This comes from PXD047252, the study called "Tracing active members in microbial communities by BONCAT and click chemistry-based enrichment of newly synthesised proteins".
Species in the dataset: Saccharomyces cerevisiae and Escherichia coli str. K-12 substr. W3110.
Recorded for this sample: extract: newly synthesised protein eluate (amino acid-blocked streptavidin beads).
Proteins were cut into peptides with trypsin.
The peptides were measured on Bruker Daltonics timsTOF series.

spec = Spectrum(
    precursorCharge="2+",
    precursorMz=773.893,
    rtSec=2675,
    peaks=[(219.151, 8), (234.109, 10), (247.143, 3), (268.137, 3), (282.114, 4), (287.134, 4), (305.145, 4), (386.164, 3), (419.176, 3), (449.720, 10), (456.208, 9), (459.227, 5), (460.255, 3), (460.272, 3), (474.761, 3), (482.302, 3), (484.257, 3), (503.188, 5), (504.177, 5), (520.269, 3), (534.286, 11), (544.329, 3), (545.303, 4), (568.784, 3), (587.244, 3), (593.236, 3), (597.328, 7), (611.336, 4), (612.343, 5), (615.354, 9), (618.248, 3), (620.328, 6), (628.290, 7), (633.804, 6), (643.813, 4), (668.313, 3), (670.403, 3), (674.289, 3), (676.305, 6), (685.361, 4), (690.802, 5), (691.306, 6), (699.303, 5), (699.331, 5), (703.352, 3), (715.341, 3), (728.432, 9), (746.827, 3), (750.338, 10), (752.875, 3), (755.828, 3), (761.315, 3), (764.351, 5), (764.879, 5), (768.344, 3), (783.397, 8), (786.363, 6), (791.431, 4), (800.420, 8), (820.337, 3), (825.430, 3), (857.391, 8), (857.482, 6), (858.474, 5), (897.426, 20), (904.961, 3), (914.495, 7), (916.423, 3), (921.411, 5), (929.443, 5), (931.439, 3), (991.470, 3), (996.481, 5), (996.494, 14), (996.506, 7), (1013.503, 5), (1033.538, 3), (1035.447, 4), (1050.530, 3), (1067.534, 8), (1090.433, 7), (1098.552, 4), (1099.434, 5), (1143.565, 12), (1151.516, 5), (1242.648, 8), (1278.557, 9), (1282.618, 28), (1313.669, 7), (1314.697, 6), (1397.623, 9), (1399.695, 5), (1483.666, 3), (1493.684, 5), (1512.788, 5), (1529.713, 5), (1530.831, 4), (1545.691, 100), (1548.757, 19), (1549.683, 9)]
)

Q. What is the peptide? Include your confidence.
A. FVPLSALEGDNVASQ, 0.99

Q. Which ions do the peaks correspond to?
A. 1282.618 y13-H2O+; 1143.565 b11+; 234.109 y2+; 728.432 b7+; 615.354 b6+; 219.151 a2+; 1242.648 b12+; 597.328 b6-H2O+; 1313.669 b13+; 914.495 b9+; 857.482 b8+; 764.879 parent-H2O++; 1399.695 y14+; 287.134 y3-H2O+; 305.145 y3+; 247.143 b2+

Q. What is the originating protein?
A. Sulfate adenylyltransferase subunit 1 (cysN, Q8X7X7, Escherichia coli), residues 202 to 216.

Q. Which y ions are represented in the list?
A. y2, y3 and y14.

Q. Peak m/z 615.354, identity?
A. m/z 615.354 = b6+; the first 6 residues (FVPLSA), charge 1+.